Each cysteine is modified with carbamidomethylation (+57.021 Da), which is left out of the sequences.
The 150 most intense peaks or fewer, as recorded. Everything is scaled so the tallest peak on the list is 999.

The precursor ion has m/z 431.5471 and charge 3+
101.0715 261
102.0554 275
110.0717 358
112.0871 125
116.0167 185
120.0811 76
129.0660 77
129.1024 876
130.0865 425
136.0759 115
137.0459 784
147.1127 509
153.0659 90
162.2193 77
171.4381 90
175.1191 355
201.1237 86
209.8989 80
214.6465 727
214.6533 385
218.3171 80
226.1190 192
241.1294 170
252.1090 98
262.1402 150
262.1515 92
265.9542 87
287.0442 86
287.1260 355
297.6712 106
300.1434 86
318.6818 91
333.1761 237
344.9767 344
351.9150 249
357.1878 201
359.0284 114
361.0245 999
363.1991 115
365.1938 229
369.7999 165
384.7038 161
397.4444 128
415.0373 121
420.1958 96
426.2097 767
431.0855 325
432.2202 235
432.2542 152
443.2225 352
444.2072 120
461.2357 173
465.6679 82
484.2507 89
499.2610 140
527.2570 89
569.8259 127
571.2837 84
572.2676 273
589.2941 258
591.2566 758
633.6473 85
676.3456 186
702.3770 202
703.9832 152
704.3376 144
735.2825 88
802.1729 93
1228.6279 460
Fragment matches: 101.0715 -> Imm-Q; 102.0554 -> Imm-E; 112.0871 -> Imm-R-NH3; 129.1024 -> y1-H2O; 130.0865 -> y1-NH3; 147.1127 -> y1; 262.1402 -> y2; 287.1260 -> b5-H2O^2+; 333.1761 -> y3; 357.1878 -> b3; 426.2097 -> b4-H2O; 443.2225 -> y4-H2O; 444.2072 -> y4-NH3; 461.2357 -> y4; 527.2570 -> b5-CH4SO; 571.2837 -> y5-H2O; 572.2676 -> y5-NH3; 589.2941 -> y5; 591.2566 -> b5; 676.3456 -> a6; 702.3770 -> y6; 704.3376 -> b6
Candidate: RAESM[Oxidation]LQQADK, 99%
Formula: C51H89N17O20S
Share of listed intensity explained: 42%
Protein match: Plastin-3 (PLS3, P13797)
Position in protein: 336-346
Order not shown by the fragments: R1-E3, S4-M5

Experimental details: The material is from Homo sapiens. Sample conditions: strain: HEK293; material: cell lysate pull-down (bound fraction); extract: nanotrap immunoprecipitation. The proteins had been digested by trypsin. Spectra were acquired on Q Exactive HF. Processing: isotope clusters collapsed and converted to charge 1; other peaks left as measured.